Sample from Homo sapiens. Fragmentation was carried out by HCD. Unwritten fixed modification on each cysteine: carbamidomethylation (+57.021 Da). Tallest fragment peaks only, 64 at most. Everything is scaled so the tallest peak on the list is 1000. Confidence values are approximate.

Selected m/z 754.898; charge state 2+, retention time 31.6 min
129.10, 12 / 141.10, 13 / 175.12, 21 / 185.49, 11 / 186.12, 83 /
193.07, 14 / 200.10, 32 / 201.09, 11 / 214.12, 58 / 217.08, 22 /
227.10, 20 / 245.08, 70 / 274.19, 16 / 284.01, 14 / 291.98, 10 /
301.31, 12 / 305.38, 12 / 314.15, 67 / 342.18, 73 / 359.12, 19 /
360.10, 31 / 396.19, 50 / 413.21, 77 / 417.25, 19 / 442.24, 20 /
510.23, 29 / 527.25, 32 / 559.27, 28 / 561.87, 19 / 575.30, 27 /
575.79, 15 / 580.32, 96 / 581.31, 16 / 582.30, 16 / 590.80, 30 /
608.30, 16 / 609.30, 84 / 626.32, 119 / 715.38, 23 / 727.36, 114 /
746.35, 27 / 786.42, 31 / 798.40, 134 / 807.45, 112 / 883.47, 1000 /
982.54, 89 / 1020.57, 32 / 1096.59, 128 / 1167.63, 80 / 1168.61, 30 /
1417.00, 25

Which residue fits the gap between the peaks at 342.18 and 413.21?
The match is alanine (A): gap 71.03, residue mass 71.04.

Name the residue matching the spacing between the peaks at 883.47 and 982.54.
It works out to 99.07, which fits valine (V) (residue mass 99.07).

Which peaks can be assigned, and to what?
175.12 [y1], 274.19 [y2], 715.38 [y7], 786.42 [y8], 883.47 [y9], 442.24 [y9^2], 982.54 [y10], 1096.59 [y11], 1167.63 [y12], 214.12 [b2], 342.18 [b3], 413.21 [b4], 527.25 [b5], 626.32 [b6], 575.79 [y12-NH3^2], 396.19 [b4-NH3], 510.23 [b5-NH3], 609.30 [b6-NH3], 186.12 [a2], 200.10 [internal-QA], 314.15 [internal-QAN]

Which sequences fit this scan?
NVQANVPAGGQAQVR
How sure: 99%